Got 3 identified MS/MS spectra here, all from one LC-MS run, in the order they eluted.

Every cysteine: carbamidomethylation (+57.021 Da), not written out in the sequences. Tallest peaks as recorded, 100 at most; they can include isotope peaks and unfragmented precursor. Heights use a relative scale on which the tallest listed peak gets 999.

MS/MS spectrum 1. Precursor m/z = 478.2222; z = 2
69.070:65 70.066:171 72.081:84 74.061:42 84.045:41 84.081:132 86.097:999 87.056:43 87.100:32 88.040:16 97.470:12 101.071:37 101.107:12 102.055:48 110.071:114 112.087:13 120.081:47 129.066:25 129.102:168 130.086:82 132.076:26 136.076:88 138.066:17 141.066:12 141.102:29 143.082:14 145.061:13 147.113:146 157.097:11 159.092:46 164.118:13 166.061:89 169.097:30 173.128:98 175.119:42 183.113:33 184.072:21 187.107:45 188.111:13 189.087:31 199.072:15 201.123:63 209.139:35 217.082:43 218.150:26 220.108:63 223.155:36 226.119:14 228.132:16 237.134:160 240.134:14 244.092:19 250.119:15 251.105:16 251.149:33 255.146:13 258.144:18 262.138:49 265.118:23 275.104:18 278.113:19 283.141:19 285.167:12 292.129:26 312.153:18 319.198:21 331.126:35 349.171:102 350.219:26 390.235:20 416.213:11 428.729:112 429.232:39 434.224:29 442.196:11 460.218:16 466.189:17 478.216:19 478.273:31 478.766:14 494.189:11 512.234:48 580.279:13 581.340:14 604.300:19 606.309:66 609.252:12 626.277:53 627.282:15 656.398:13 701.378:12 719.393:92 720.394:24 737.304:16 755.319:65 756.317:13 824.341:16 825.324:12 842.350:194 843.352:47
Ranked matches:
1) ISENYSDK 0.99
Modified residues: none
Precursor neutral mass: 954.430 Da
Residues whose order the peaks leave open: none
Peak identities: y1 (147.113); y2 (262.138); y3 (349.171); y4 (512.234); y5 (626.277); y6 (755.319); y7 (842.350); b2 (201.123); y1-H2O (129.102); y1-NH3 (130.086); y5-NH3 (609.252); y6-H2O (737.304); y7-H2O (824.341); y7-NH3 (825.324); b2-H2O (183.113); b3-H2O (312.153); a2 (173.128); internal SE-CO (189.087); internal SE-H2O (199.072); internal SE (217.082); internal EN (244.092); internal NY-CO (250.119); internal NY (278.113); internal SEN (331.126); internal SENY (494.189); immonium E-H2O (84.045); immonium K-NH3 (84.081); immonium L/I (86.097); immonium N (87.056); immonium D (88.040); immonium K (101.107); immonium E (102.055); immonium Y (136.076); immonium L/I+i (87.100); y5+i (627.282); y6+i (756.317); y7+i (843.352)

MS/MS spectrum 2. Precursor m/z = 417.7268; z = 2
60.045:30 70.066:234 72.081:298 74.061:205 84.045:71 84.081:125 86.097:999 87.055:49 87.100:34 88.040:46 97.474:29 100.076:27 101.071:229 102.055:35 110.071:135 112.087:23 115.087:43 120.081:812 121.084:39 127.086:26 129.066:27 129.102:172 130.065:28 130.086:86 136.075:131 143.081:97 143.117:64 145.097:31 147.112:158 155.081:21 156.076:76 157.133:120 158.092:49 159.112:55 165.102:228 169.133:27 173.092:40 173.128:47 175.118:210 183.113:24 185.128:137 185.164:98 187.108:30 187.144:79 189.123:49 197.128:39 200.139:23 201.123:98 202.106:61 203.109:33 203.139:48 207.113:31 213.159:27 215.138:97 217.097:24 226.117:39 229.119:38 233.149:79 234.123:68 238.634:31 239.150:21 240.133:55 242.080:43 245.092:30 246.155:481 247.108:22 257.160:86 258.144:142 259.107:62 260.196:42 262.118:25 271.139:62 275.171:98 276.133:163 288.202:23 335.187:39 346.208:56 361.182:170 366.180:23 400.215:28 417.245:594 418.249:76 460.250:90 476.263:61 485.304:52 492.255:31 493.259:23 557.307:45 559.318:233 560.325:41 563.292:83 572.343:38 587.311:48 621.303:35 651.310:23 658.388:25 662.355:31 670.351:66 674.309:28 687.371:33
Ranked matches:
1) FQVVDAR 0.99
Modified residues: none
Precursor neutral mass: 833.439 Da
Residues whose order the peaks leave open: none
Peak identities: y1 (175.118); y2 (246.155); y3 (361.182); y4 (460.250); y5 (559.318); y6 (687.371); b2 (276.133); y1-NH3 (158.092); y6-NH3 (670.351); y6-H2O(2+) (335.187); b2-NH3 (259.107); immonium V (72.081); immonium Q-NH3 (84.045); immonium D (88.040); immonium Q (101.071); immonium R-NH3 (112.087); immonium F (120.081); immonium F+i (121.084); y5+i (560.325)

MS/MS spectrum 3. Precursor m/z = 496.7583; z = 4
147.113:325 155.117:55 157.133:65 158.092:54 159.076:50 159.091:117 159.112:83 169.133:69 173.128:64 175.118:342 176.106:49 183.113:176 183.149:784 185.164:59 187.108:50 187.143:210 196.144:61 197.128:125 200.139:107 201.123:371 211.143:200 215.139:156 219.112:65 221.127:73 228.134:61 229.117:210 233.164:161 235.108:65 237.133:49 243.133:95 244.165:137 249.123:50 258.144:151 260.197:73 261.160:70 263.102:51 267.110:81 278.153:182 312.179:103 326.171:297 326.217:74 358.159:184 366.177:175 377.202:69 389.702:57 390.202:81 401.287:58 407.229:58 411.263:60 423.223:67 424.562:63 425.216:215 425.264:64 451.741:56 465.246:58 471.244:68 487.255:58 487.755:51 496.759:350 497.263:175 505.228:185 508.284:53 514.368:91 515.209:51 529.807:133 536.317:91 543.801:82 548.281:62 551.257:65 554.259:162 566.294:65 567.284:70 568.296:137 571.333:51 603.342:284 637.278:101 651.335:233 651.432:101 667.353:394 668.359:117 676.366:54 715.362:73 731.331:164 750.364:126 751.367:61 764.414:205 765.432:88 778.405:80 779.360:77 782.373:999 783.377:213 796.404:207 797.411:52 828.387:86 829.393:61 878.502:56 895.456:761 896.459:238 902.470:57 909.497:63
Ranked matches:
1) VEHVTFNFTLENQIHR 0.99
Modified residues: none
Precursor neutral mass: 1983.004 Da
Residues whose order the peaks leave open: V1-E2, N7-T9, N12-Q13
Peak identities: y1 (175.118); y2 (312.179); y3 (425.264); y5 (667.353); y6 (796.404); y7 (909.497); y10(3+) (424.562); b2 (229.117); b3 (366.177); b4 (465.246); b5 (566.294); y1-NH3 (158.092); y6-H2O (778.405); y6-H2O(2+) (389.702); b5-H2O (548.281); a2 (201.123); precursor(4+) (496.759); y5+i (668.359); y6+i (797.411)

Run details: Species sampled: Mus musculus. Sample conditions: genotype: wild type. Enzymatic digestion was performed using trypsin. Instrument: Q Exactive Plus, HCD.